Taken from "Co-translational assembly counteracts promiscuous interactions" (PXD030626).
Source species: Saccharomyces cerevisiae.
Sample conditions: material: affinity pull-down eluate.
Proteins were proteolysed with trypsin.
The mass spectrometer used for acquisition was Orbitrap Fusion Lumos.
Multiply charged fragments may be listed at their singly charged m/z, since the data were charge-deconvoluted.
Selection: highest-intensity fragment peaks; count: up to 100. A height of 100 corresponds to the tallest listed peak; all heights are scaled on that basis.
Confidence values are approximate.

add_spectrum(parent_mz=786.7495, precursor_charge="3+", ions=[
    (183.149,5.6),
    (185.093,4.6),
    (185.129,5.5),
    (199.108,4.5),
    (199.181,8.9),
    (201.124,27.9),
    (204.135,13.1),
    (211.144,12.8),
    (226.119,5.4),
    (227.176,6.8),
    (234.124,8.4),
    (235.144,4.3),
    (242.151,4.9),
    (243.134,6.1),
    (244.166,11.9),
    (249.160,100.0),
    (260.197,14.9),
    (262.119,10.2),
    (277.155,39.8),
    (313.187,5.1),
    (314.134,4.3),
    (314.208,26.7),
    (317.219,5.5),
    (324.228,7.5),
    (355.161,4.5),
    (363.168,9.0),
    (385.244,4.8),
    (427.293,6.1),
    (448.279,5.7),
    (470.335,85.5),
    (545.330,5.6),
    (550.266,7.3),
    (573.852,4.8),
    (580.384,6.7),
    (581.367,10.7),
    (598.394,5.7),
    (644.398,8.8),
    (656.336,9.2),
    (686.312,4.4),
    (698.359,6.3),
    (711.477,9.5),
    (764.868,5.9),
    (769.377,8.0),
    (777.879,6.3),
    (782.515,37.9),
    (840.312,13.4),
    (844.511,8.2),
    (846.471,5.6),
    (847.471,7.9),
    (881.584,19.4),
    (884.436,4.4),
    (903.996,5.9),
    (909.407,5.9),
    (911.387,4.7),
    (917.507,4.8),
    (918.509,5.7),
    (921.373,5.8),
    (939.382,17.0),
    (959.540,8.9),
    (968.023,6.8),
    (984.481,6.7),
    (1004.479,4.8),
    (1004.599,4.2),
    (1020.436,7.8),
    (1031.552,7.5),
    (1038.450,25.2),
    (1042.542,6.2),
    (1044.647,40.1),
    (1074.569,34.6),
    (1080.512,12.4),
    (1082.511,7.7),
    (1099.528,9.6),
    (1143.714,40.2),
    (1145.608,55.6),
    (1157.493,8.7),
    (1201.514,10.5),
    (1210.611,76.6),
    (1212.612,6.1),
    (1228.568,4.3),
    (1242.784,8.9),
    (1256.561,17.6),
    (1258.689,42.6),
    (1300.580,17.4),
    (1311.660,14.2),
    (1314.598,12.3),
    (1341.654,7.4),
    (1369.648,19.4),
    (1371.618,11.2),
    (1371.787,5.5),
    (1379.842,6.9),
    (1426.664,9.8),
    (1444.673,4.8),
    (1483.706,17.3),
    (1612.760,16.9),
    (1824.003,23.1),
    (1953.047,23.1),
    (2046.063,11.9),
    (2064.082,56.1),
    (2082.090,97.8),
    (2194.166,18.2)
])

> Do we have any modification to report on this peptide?
Negative.

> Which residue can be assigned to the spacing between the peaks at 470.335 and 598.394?
They sit 128.059 apart, and that matches glutamine (Q) (residue mass 128.059).

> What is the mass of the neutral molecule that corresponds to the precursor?
2357.227 Da, obtained as 3 × (m/z − 1.00728).

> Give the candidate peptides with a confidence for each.
YLEENTNDHVVYVALQPLLK, probability 0.99

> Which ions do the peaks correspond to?
y2 +LK 260.197
y4 +PL 470.335
y5 +Q 598.394
y6 +L 711.477
y7 +A 782.515
y8 +V 881.584
y9 +Y 1044.647
y10 +V 1143.714
y11 +V 1242.784
y12 +H 1379.842
y16 1824.003
y17 +E 1953.047
y18 +E 2082.090
b2 +YL 277.155
b11 1314.598
y5-NH3 581.367
y15-H2O++ 846.471
y16-NH3++ 903.996
y17-H2O++ 968.023
y18-H2O 2064.082
b17-H2O++ 984.481
a2 249.160
int PL-CO 183.149
int AL 185.129
int LL-CO 199.181
int PL 211.144
int QP 226.119
int LL 227.176
int LQ 242.151
int LE 243.134
int ALQ 313.187
int PLL 324.228

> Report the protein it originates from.
Acetyl-CoA carboxylase, mitochondrial (HFA1, P32874), residues 953 to 972.